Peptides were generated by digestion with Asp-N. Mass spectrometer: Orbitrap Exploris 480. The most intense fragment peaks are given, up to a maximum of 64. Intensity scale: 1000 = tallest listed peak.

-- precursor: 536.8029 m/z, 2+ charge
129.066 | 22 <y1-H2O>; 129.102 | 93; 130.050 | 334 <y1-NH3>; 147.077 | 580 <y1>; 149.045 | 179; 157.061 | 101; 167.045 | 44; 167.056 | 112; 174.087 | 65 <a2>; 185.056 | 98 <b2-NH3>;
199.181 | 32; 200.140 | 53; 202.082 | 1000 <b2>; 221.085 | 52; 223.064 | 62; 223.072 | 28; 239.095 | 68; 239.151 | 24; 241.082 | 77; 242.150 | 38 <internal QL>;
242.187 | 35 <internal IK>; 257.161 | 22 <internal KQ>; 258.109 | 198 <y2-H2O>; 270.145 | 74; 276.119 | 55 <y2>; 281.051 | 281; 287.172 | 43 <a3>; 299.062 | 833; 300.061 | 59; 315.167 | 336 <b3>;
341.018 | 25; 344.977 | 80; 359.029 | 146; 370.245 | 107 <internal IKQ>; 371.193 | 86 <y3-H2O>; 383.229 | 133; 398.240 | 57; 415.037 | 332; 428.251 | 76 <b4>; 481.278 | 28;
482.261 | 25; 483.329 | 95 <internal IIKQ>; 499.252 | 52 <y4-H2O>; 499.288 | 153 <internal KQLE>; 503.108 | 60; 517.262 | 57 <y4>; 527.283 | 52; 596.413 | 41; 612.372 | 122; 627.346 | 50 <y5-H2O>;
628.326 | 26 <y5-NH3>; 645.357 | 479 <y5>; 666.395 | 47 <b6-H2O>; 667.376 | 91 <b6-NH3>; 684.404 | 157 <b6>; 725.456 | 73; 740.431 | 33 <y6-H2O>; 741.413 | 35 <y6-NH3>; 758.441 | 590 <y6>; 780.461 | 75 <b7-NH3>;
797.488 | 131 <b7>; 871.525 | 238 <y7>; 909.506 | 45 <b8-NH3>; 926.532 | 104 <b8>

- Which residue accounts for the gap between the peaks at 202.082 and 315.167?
  Observed 113.085, residue mass 113.084, matched to leucine or isoleucine (L/I).

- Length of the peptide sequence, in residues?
  Length: 9 residues.

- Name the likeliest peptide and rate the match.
  SNIIKQLEQ
Assignment confidence: 0.99

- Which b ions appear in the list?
  b2, b3, b4, b6, b7 and b8.

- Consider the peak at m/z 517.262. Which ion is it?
  That's y4 at m/z 517.262, in other words the last 4 residues (QLEQ), charge 1+.

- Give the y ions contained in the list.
  y1, y2, y4, y5, y6 and y7.